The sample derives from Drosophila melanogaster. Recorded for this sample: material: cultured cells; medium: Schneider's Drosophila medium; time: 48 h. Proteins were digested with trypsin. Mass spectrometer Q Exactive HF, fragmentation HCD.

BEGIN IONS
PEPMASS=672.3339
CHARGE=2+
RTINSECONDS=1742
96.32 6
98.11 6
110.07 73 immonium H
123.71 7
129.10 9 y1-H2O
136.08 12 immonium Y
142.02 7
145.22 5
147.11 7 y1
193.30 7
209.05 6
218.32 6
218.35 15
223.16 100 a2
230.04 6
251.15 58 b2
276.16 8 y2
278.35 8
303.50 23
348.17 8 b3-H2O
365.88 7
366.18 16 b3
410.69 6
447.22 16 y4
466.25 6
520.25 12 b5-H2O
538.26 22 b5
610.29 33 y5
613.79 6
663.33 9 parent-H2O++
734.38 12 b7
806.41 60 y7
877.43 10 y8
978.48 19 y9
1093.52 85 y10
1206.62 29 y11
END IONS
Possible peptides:
1. HIDTAPVYGNEK: 0.99
Modified residues: none; Calculated mass: 1342.6517 Da; Precursor error: +1.1 ppm; Matched intensity: 82%; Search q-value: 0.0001; Source protein: LD24679p (Ar5, Q9VHX4); Residues: 44-55; Precursor neutral mass: 1342.653 Da